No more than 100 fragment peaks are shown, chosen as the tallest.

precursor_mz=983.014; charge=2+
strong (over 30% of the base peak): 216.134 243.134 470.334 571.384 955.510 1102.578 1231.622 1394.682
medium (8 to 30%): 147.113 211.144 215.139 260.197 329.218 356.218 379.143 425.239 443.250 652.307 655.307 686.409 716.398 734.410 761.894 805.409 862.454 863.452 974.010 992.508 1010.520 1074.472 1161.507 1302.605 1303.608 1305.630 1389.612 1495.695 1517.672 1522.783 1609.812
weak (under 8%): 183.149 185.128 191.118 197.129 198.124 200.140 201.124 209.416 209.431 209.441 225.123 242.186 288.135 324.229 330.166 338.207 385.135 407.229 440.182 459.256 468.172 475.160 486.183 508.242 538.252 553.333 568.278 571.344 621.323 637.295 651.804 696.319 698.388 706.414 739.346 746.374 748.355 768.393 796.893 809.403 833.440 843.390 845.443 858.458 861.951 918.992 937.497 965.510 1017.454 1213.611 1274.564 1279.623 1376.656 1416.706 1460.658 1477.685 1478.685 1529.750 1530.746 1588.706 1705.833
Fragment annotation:
| m/z | ion |
|---|---|
| 147.113 | y1 |
| 183.149 | internal PI-CO |
| 198.124 | internal SK-H2O |
| 201.124 | internal LS |
| 211.144 | internal PI |
| 215.139 | a2 |
| 216.134 | internal SK |
| 225.123 | b2-H2O |
| 242.186 | y2-H2O |
| 243.134 | b2 |
| 260.197 | y2 |
| 324.229 | internal PII |
| 329.218 | internal LSK |
| 338.207 | b3-H2O |
| 356.218 | b3 |
| 385.135 | internal PGDD |
| 425.239 | b4-H2O |
| 440.182 | internal YEF |
| 443.250 | b4 |
| 470.334 | y4 |
| 486.183 | internal PGDDT |
| 508.242 | internal SKYE |
| 553.333 | b5-H2O |
| 568.278 | internal KYEF |
| 571.344 | b5 |
| 571.384 | y5 |
| 686.409 | y6 |
| 706.414 | a6 |
| 716.398 | b6-H2O |
| 734.410 | b6 |
| 739.346 | b13-H2O^2+ |
| 748.355 | b13^2+ |
| 761.894 | y13^2+ |
| 805.409 | y14^2+ |
| 845.443 | b7-H2O |
| 858.458 | y8 |
| 861.951 | y15^2+ |
| 862.454 | y15^2+ M+1 |
| 863.452 | b7 |
| 937.497 | y9-H2O |
| 955.510 | y9 |
| 974.010 | parent-H2O^2+ |
| 992.508 | b8-H2O |
| 1010.520 | b8 |
| 1102.578 | y10 |
| 1213.611 | y11-H2O |
| 1231.622 | y11 |
| 1279.623 | b11 |
| 1394.682 | y12 |
| 1477.685 | b13-H2O |
| 1478.685 | b13-H2O M+1 |
| 1495.695 | b13 |
| 1522.783 | y13 |
| 1609.812 | y14 |
| 1705.833 | b15 |
Likeliest peptide: ELLSKYEFPGDDTPIIK (almost certain)
Modified residues: none
Chemical formula: C91H141N19O29
Monoisotopic mass: 1964.0143 Da
Protein match: Elongation factor Tu (tuf1, Q0K5Z9)
Species: Cupriavidus necator
Neutral mass: 1964.013 Da
Stretches of unproven order: E1-L2, G10-D11, P14-I15

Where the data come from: This sample is of Cupriavidus necator H16 origin. The sample: strain: H16 (DSM 428); genome: GCA_000009285.2; material: whole cells; setting: chemostat steady state; medium: minimal medium, ammonium limitation (fructose carbon source); dilution rate: 0.20 per hour. The proteins were cleaved with trypsin. The fragmentation method was HCD, and the measurements were made on Q Exactive HF.